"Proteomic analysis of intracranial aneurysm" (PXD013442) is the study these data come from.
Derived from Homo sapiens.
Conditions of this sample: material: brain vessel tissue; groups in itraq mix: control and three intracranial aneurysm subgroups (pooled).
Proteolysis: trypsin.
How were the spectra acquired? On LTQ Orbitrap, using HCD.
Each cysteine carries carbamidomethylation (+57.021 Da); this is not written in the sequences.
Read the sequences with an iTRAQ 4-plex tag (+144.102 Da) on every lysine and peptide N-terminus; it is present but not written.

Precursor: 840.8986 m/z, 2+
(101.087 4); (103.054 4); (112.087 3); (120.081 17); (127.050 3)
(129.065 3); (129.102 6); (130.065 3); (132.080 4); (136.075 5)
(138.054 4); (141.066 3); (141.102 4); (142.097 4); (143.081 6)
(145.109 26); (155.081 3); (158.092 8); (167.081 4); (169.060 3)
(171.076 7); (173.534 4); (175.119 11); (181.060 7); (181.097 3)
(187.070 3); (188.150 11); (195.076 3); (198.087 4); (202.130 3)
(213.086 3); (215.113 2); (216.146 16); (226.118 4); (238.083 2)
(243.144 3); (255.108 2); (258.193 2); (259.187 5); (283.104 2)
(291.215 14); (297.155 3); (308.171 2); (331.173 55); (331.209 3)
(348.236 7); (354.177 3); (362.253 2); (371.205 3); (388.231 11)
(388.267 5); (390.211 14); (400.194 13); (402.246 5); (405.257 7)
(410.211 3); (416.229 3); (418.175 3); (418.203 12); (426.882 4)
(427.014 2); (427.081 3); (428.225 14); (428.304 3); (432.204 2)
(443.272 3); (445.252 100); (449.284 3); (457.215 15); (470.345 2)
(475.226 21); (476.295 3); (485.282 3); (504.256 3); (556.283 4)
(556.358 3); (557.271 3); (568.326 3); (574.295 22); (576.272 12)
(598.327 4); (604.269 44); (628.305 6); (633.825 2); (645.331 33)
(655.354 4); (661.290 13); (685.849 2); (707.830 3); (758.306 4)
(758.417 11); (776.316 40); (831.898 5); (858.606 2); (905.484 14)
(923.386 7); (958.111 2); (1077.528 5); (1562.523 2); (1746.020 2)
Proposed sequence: ADSGEGDFLAEGGGVR
Assignment confidence: firm, 99%
PTMs: only the fixed ones
Elemental formula: C67[13C]3H109N20[15N]O27
Calculated monoisotopic mass: 1679.7873 Da
Error: -2.8 ppm
Matched intensity: 71%
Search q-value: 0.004
Protein match: Fibrinogen alpha chain (FGA, P02671)
Protein positions: 20-35
Protein's organism: Homo sapiens
Neutral mass: 1679.783 Da
Specificity: one end was not made by the enzyme
Labelled peaks: 445.252 y5+, 331.173 b2+, 604.269 b5+, 776.316 b7+, 645.331 y7+, 145.109 whole tag, 574.295 y6+, 475.226 b4+, 120.081 F immonium, 216.146 b1+, 457.215 b4-H2O+, 390.211 a3+, 428.225 y5-NH3+, 905.484 y9+, 661.290 b6+, 400.194 b3-H2O+, 576.272 a5+, 418.203 b3+, 388.231 y4+, 758.417 y8+, 175.119 y1+, 188.150 a1+, 158.092 y1-NH3+, 923.386 b8+, 628.305 y7-NH3+, 831.898 p-H2O++, 1077.528 y11+, 556.283 y6-H2O+, 758.306 b7-H2O+, 371.205 y4-NH3+, 331.209 y3+, 112.087 R-NH3 immonium, 557.271 y6-NH3+, 187.070 internal GE, 169.060 internal GE-H2O